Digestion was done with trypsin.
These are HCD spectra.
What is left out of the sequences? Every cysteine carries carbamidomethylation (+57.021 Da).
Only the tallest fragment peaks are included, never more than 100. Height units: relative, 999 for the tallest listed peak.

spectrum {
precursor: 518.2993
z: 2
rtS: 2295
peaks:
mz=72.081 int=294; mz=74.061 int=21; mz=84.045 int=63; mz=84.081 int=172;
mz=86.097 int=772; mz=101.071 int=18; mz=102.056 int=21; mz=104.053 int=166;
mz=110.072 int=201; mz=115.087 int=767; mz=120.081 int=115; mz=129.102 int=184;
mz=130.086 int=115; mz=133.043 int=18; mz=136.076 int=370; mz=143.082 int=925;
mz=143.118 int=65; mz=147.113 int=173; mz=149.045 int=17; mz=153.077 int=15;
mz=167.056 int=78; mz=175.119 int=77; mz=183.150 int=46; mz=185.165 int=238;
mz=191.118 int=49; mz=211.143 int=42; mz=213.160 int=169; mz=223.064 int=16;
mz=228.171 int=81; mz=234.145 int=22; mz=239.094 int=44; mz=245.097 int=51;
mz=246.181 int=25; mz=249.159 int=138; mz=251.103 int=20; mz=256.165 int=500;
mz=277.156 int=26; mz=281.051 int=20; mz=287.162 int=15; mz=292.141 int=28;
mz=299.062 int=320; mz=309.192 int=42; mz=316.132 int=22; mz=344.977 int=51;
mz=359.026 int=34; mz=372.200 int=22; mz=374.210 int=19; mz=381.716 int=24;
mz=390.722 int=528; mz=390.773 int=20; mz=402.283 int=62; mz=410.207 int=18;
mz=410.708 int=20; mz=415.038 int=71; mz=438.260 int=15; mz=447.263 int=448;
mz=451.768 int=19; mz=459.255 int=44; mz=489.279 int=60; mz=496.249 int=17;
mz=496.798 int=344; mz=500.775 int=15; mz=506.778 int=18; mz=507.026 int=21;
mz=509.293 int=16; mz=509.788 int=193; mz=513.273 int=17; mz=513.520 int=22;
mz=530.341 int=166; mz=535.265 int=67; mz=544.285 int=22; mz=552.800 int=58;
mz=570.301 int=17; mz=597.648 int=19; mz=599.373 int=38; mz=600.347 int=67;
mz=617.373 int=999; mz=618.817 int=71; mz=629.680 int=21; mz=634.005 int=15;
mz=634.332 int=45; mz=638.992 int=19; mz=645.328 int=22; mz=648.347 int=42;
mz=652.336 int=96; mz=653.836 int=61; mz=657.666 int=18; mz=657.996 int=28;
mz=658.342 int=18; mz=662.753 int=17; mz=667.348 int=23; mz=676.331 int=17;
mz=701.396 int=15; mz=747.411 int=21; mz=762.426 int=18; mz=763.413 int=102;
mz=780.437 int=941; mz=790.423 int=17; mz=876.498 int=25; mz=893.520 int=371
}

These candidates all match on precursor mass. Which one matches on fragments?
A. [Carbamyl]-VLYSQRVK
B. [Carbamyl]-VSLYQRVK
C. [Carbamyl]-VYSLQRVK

Pick A, [Carbamyl]-VLYSQRVK. A count of matched b and y ions gives 13 for A, 9 for B and 9 for C.

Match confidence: 0.99
Matched peaks: imm(V) = 72.08, imm(Q-NH3) = 84.05, imm(K-NH3) = 84.08, imm(L/I) = 86.10, imm(Q) = 101.07, a(1) = 115.09, y(1)-H2O = 129.10, y(1)-NH3 = 130.09, imm(Y) = 136.08, b(1) = 143.08, y(1) = 147.11, a(2) = 228.17, y(2) = 246.18, int. LY-CO = 249.16, int. YS = 251.10, b(2) = 256.17, int. LY = 277.16, y(5)++ = 309.19, int. SQR = 372.20, y(6)-H2O++ = 381.72, y(6)++ = 390.72, y(3) = 402.28, y(7)-H2O++ = 438.26, y(7)++ = 447.26, prec-H2O++ = 509.29, prec-NH3++ = 509.79, y(4) = 530.34, int. YSQR = 535.27, y(5)-NH3 = 600.35, y(5) = 617.37, y(6)-H2O = 762.43, y(6)-NH3 = 763.41, y(6) = 780.44, b(6) = 790.42, y(7)-NH3 = 876.50, y(7) = 893.52